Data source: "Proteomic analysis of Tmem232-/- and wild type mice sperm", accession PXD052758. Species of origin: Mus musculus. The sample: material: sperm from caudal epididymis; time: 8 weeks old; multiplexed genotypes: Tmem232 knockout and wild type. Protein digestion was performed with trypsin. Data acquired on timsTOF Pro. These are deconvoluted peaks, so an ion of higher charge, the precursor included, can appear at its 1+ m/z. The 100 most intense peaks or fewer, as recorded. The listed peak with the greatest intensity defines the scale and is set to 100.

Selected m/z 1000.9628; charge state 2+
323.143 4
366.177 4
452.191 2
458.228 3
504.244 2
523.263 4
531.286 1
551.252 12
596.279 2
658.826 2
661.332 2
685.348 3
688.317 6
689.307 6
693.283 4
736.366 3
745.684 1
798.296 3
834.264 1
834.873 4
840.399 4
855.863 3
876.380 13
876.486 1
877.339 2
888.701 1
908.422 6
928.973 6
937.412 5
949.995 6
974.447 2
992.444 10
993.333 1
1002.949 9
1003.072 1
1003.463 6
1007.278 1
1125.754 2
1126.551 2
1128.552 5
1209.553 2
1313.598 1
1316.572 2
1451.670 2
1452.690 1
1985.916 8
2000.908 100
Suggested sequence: GQHEVHGMPSANAHNTWK, very likely
PTMs: none | Formula: C85H125N29O26S | From protein: Stromal cell-derived factor 2-like protein 1 (Sdf2l1, Q9ESP1) | Location: 184-201 | Order not shown by the fragments: G1-Q2, G7-M8, P9-A13, H14-T16, W17-K18
Explained peaks:
| m/z | ion |
|---|---|
| 685.348 | y5 |
| 1313.598 | y12 |
| 908.422 | y16^2 |
| 323.143 | b3 |
| 452.191 | b4 |
| 551.252 | b5 |
| 688.317 | b6 |
| 876.380 | b8 |
| 1316.572 | b13 |
| 834.873 | b16^2 |
| 523.263 | a5 |
| 992.444 | p-NH3^2 |
| 2000.908 | p |
| 366.177 | internal-HEV |